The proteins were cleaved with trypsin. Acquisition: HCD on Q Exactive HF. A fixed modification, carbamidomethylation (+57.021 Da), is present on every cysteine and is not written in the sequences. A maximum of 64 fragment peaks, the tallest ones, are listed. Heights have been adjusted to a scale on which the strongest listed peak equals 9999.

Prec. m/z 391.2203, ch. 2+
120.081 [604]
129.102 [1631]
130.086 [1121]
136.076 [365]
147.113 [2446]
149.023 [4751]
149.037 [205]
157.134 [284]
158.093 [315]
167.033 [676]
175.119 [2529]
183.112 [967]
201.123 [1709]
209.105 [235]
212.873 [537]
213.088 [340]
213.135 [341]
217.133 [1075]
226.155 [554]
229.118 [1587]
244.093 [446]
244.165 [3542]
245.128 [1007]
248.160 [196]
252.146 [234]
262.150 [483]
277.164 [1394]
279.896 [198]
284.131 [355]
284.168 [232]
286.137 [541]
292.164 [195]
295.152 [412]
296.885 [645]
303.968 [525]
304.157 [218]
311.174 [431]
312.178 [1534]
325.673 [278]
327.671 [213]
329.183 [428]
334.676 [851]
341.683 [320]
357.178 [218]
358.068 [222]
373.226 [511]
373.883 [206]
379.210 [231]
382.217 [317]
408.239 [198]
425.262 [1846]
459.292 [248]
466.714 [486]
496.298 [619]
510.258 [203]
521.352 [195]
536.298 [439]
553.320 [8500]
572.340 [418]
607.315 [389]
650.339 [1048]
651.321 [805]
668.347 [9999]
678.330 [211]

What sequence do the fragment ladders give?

Neutral mass 780.426 Da (precursor m/z 391.2203, 2+).

From the C-terminus, the y series, with water plus one proton (19.018) as its origin:
y1 175.119: +156.101 = R
y2 312.178: +137.059 = H
y3 425.262: +113.084 = L/I
y4 496.298: +71.036 = A
y5 553.320: +57.022 = G
y6 668.347: +115.027 = D
From the last y ion to the whole peptide (MH+): 113.09 = L/I

b series | from N-terminus | start H+ (1.007):
b2 229.118: +228.111 = perhaps D + L/I, or E + V, or M + P (order unknown)
b3 286.137: +57.019 = G
b4 357.178: +71.041 = A
b6 607.315: +250.137 = perhaps H + L/I (order unknown)
What is left from the last b ion to MH+ less water: 156.11 = R

The assignment is IDGALHR, and calculation gives its mass as 780.424 Da. The masses do not tell L from I, so that choice is not read from the ladders.

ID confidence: high
Peak identities: 668.347 y6+ | 553.320 y5+ | 175.119 y1+ | 425.262 y3+ | 201.123 a2+ | 229.118 b2+ | 312.178 y2+ | 277.164 y5++ | 650.339 y6-H2O+ | 334.676 y6++ | 651.321 y6-NH3+ | 496.298 y4+ | 286.137 b3+ | 244.093 int(DGA) | 536.298 y5-NH3+ | 329.183 a4+ | 295.152 y2-NH3+ | 607.315 b6+ | 382.217 p-H2O++ | 158.093 y1-NH3+ | 325.673 y6-H2O++ | 379.210 int(GALH) | 357.178 b4+ | 408.239 y3-NH3+